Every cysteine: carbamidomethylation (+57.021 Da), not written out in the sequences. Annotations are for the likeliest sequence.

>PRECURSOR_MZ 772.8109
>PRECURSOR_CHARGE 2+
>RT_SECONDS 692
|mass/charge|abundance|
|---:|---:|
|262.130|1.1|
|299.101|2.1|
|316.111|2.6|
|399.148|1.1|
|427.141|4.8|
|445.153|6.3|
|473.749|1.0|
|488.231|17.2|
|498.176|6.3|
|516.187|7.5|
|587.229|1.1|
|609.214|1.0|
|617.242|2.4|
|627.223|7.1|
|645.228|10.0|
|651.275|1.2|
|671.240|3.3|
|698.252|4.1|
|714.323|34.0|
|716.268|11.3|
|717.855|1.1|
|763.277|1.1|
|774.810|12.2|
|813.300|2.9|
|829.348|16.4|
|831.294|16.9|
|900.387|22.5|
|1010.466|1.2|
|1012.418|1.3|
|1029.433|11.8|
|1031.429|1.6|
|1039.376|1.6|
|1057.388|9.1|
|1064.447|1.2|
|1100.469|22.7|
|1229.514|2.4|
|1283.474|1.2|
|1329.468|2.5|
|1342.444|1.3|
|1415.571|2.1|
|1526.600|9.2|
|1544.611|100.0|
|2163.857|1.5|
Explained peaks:
mz,ion
488.231,y4+
714.323,y6+ +PE
829.348,y7+ +D
900.387,y8+ +A
1029.433,y9+ +E
1100.469,y10+ +A
1229.514,y11+ +E
1415.571,y13+ +DA
316.111,b3+ +EDA
445.153,b4+ +E
516.187,b5+ +A
645.228,b6+ +E
716.268,b7+ +A
831.294,b8+ +D
1057.388,b10+ +PE
1283.474,b12+ +PE
427.141,b4-H2O+
498.176,b5-H2O+
627.223,b6-H2O+
698.252,b7-H2O+
1039.376,b10-H2O+
1544.611,p+
Proposed sequence: EDAEAEADPEPEDK
Match confidence: 0.99
Molecular formula: C62H93N15O31
Calculated mass: 1543.6162 Da
Intensity explained: 86%
Bonds covered: 9 of 13
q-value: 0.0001
Species: Periconia digitata

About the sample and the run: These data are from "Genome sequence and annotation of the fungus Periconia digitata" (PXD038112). Organism(s): Periconia digitata. The sample was digested using trypsin. Run on timsTOF Pro.